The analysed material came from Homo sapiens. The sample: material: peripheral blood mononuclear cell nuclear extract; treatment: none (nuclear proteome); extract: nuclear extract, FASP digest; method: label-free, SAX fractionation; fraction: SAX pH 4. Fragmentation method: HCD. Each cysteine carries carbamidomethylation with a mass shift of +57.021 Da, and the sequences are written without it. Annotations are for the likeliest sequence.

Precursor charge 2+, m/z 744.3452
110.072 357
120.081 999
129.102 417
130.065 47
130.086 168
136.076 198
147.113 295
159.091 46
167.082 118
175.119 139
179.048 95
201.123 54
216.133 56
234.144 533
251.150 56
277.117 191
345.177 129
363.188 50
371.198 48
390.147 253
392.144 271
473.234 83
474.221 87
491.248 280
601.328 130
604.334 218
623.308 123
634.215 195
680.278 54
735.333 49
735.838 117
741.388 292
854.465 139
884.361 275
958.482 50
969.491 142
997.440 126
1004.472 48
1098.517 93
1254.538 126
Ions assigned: [(120.08, "imm F"), (234.14, "y2"), (129.10, "y1-H2O"), (110.07, "imm H"), (147.11, "y1"), (741.39, "y6"), (491.25, "y4"), (884.36, "b7"), (392.14, "int(FED)"), (390.15, "b3"), (604.33, "y5"), (634.22, "b5"), (277.12, "int(FE)"), (130.09, "y1-NH3"), (969.49, "y8"), (854.47, "y7"), (345.18, "y3-H2O"), (997.44, "b8"), (1254.54, "b10"), (623.31, "y10(2+)"), (735.84, "precursor-NH3(2+)"), (474.22, "y4-NH3"), (473.23, "y4-H2O"), (251.15, "int(LH)"), (216.13, "y2-H2O"), (363.19, "y3"), (735.33, "precursor-H2O(2+)"), (371.20, "y6(2+)")]
Call: [Gln->pyro-Glu]-QMFEDLHIQESK
ID confidence: secure
Also possible: none
Modified residues: cyclisation to pyroglutamate on the N-terminus | Theoretical neutral mass: 1486.6762 Da | Precursor error: -0.3 ppm | Taxon: Homo sapiens | Order taken from the database: Q1-M2